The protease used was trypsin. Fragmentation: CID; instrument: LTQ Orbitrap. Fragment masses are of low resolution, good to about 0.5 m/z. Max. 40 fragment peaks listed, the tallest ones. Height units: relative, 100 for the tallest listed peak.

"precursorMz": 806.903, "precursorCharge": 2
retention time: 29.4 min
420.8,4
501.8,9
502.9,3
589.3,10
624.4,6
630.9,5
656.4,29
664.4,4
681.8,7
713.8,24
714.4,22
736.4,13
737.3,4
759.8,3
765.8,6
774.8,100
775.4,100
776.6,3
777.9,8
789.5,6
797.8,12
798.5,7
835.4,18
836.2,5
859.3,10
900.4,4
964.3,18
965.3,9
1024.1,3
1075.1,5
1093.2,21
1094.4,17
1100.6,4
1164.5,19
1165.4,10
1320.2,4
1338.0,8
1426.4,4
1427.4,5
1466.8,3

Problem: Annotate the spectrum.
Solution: [(589.3, "y5"), (736.4, "y6"), (835.4, "y7"), (964.3, "y8"), (1164.5, "y10"), (656.4, "y11^2"), (1426.4, "y12"), (713.8, "y12^2"), (630.9, "b6-H2O"), (859.3, "b8-H2O"), (1320.2, "b12-H2O"), (501.8, "b5-H2O or y4"), (1093.2, "b10-H2O or y9"), (797.8, "precursor-H2O^2"), (737.3, "y6 iso1"), (836.2, "y7 iso1"), (965.3, "y8 iso1"), (1165.4, "y10 iso1")]

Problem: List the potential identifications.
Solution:
1. SVDFAEEVM[Oxidation]SQVKK (confident)

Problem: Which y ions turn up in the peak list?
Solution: y5, y6, y7, y8, y10, y11 and y12.

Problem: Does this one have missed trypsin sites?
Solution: 1, located after K13.